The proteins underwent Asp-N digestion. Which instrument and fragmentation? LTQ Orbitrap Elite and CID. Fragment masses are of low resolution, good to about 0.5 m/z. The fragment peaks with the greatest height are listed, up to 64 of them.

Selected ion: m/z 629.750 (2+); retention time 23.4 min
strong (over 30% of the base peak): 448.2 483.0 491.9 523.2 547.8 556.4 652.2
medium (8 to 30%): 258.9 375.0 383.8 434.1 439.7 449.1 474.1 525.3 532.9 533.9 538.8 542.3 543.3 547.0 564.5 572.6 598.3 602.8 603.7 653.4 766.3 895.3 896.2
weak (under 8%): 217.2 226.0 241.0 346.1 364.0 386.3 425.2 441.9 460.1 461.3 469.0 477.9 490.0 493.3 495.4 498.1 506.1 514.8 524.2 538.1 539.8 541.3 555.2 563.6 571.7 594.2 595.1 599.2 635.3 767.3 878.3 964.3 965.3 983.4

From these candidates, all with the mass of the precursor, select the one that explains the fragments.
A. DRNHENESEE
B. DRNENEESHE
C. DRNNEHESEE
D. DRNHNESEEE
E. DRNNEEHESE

A: DRNHENESEE. Per candidate, the matched b and y ions number 12 for A, 4 for B, 10 for C, 8 for D and 6 for E.

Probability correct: 99%
Annotation:
346.1: y3-H2O
364.0: y3
383.8: b6++
448.2: b7++
491.9: b8++
493.3: y4
506.1: b4-NH3
523.2: b4
524.2: b4 13C
556.4: b9++
572.6: y9++
635.3: b5-NH3
652.2: b5
766.3: b6
767.3: b6 13C
878.3: b7-NH3
895.3: b7
896.2: b7 13C
964.3: b8-H2O